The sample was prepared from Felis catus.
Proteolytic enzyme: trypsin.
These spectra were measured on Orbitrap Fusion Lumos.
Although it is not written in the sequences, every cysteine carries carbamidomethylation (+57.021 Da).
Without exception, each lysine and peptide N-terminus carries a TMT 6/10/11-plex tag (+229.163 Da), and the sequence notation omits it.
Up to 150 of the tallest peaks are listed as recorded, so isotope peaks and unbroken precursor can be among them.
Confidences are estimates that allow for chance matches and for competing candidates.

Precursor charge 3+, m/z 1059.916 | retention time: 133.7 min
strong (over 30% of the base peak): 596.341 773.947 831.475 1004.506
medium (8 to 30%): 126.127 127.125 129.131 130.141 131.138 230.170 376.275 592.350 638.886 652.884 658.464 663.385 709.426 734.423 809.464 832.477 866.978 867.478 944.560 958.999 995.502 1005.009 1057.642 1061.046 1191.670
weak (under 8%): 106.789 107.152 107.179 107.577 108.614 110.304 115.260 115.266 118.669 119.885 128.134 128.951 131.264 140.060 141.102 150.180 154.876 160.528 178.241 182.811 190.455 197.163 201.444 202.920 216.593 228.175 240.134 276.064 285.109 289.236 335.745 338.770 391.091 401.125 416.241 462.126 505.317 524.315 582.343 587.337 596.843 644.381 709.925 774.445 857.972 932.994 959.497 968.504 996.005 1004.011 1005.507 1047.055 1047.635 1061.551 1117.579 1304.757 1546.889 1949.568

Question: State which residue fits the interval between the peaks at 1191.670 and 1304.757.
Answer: Observed difference: 113.087. Matching residue: leucine or isoleucine (L/I). Residue mass: 113.084.

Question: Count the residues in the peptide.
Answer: 23 residues in total.

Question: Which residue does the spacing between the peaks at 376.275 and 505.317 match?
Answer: A gap of 129.042 fits glutamate (E), residue mass 129.043.

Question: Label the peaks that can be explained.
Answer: 126.127 -> tag reporter; 127.125 -> tag reporter; 128.134 -> tag reporter; 129.131 -> tag reporter; 130.141 -> tag reporter; 131.138 -> tag reporter; 230.170 -> tag ion; 240.134 -> int. PAA; 276.064 -> int. DC; 376.275 -> y1; 391.091 -> int. DCD; 416.241 -> y6(2+); 462.126 -> int. ADCD; 505.317 -> y2; 524.315 -> b5(2+); 587.337 -> b7-18(2+); 592.350 -> y3; 596.341 -> b7(2+); 596.843 -> b7(2+) 13C; 652.884 -> b8(2+); 658.464 -> b2; 663.385 -> y4; 709.426 -> b9(2+); 709.925 -> b9(2+) 13C; 734.423 -> y5; 773.947 -> b10(2+); 774.445 -> b10(2+) 13C; 809.464 -> b11(2+); 831.475 -> y6; 832.477 -> y6 13C; 857.972 -> b12-18(2+); 866.978 -> b12(2+); 867.478 -> b12(2+) 13C; 944.560 -> y7; 995.502 -> b14-18(2+); 996.005 -> b14-18(2+) 13C; 1004.506 -> b14(2+); 1005.009 -> b14(2+) 13C; 1005.507 -> b14(2+) 13C2; 1057.642 -> y8; 1191.670 -> b7; 1304.757 -> b8; 1546.889 -> b10

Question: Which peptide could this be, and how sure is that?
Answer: AKPYEGSILEADCDILIPAASEK
ID confidence: 99%
Other possibilities: none in contention

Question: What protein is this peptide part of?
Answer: Glutamate dehydrogenase 1, mitochondrial (GLUD1, A0ABI7WMV6), residues 371 to 393.

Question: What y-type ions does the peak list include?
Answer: y1, y2, y3, y4, y5, y6, y7 and y8.

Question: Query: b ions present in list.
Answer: b2, b5, b7, b8, b9, b10, b11, b12 and b14.